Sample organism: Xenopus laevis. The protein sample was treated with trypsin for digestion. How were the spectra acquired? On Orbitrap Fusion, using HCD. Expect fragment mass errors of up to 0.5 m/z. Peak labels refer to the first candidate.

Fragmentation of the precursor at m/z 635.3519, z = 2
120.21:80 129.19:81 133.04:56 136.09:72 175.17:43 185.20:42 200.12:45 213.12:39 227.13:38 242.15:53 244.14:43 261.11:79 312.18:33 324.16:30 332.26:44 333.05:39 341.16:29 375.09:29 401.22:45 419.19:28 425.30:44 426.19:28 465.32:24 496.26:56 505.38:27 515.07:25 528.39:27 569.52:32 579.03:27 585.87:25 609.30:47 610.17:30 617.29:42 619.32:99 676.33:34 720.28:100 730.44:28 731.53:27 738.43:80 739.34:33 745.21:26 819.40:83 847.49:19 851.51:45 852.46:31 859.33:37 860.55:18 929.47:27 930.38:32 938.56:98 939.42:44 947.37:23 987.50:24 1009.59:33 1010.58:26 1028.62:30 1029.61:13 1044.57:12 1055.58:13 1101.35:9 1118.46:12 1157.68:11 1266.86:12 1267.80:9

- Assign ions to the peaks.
  y1 at 175.17 | y2 at 312.18 | y3 at 425.30 | y4 at 496.26 | y5 at 609.30 | y6 at 738.43 | y7 at 851.51 | y8 at 938.56 | y9 at 1009.59 | y9 2+ at 505.38 | y10 2+ at 579.03 | b2 at 261.11 | b3 at 332.26 | b4 at 419.19 | b4-H2O at 401.22 | immonium F at 120.21 | y6 M+1 at 739.34 | y7 M+1 at 852.46 | y8 M+1 at 939.42 | y9 M+1 at 1010.58

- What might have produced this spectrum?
  [+42.0106]-AFASLELALHR (0.99)

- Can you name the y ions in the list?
  y1, y2, y3, y4, y5, y6, y7, y8, y9 and y10.

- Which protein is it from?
  Mothers against decapentaplegic homolog (smad10.L, Q9YGP9), residues 2 to 12 (shared; other genes: 3).

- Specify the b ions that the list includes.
  b2, b3 and b4.